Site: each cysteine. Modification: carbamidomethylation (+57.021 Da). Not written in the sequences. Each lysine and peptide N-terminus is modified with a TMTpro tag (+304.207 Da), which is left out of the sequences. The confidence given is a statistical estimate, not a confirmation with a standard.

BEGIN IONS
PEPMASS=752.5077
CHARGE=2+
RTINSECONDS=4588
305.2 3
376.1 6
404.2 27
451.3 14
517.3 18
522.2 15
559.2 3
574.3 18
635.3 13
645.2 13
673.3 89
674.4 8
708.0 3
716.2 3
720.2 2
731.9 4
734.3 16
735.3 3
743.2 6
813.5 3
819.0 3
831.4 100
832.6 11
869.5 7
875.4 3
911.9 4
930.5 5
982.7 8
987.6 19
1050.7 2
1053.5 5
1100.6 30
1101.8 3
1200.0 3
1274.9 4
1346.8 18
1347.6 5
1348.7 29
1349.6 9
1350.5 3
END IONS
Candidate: VLGVPVIAK, very strong
Modifications: only the fixed ones
Molecular formula: C59[13C]14H128N12[15N]4O16
Calculated monoisotopic mass: 1503.0045 Da
Precursor mass error: -2.4 ppm
Protein match: Titin (TTN, Q8WZ42)
Position in protein: 25225-25233
Species: Homo sapiens
Order not shown by the fragments: none
Ion assignments: 376.1 is a1 | 404.2 is b1 | 451.3 is y1 | 517.3 is b2 | 522.2 is y2 | 574.3 is b3 | 635.3 is y3 | 645.2 is a4 | 673.3 is b4 | 674.4 is b4 isotope | 734.3 is y4 | 735.3 is y4 isotope | 813.5 is y5-H2O | 831.4 is y5 | 832.6 is y5 isotope | 869.5 is b6 | 930.5 is y6 | 982.7 is b7 | 987.6 is y7 | 1053.5 is b8 | 1100.6 is y8 | 1101.8 is y8 isotope

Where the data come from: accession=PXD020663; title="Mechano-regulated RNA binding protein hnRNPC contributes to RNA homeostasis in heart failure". The sample was sourced from Homo sapiens. Protease used: trypsin. Data were collected with CID fragmentation on Orbitrap Fusion Lumos. The fragment scans are low resolution (about ±0.5 m/z).